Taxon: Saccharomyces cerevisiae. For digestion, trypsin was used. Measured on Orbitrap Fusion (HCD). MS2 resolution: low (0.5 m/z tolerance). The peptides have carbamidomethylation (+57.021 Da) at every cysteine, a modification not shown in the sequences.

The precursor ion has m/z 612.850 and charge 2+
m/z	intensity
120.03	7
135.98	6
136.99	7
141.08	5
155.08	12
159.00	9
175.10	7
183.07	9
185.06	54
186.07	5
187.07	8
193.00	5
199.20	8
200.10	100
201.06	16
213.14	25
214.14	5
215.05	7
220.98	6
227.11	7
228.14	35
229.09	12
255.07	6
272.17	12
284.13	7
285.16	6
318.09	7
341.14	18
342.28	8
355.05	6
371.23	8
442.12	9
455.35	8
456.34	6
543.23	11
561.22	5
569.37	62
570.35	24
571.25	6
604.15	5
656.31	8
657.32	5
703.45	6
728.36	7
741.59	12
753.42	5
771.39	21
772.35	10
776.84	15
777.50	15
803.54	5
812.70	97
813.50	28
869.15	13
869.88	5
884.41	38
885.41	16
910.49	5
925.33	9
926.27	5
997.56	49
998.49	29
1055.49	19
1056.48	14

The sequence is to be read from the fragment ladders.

The neutral mass calculated from the precursor m/z 612.850 and charge 2+ is 1223.685 Da.

y ions read from the C-terminal end; the starting point is water plus a proton (19.018):
y? 155.08: +136.06 = a gap (residues unknown)
y? 371.23: +216.15 = maybe D + T, or E + S; order not shown
y? 442.12: +70.89 = A
y? 543.23: +101.11 = T
y? 656.31: +113.08 = L/I
y? 771.39: +115.08 = D
y? 884.41: +113.02 = L/I
y? 997.56: +113.15 = L/I
From the final y ion to the full peptide (MH+): 227.13 = maybe A + R, or K/Q + V, or L/I + N; order not shown

Here is the b series, read from the N-terminus and starting from a proton (1.007):
b2 228.14: +227.13 = maybe A + R, or K/Q + V, or L/I + N; order not shown
b3 341.14: +113.00 = L/I
b5 569.37: +228.23 = maybe D + L/I, or E + V, or M + P, or N + N; order not shown

Combined: (227.13 Da)LLDLTA(216.15 Da)(136.06 Da). These steps give only the mass of each gap. L is written for L/I.

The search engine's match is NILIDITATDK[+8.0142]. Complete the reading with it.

227.13 = NI (calculated 227.127)
216.15 = TD (calculated 216.075)
136.06 = K[+8.0142] (calculated 136.109)
Calculated mass 1223.685 Da; observed 1223.685 Da.

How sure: high
Labelled peaks: 136.99 [y1-H2O] | 155.08 [y1] | 200.10 [a2] | 228.14 [b2] | 272.17 [y5 2+] | 341.14 [b3] | 371.23 [y3] | 442.12 [y4] | 543.23 [y5] | 569.37 [b5] | 570.35 [b5 M+1] | 656.31 [y6] | 753.42 [y7-H2O] | 771.39 [y7] | 772.35 [y7 M+1] | 884.41 [y8] | 885.41 [y8 M+1] | 997.56 [y9] | 998.49 [y9 M+1]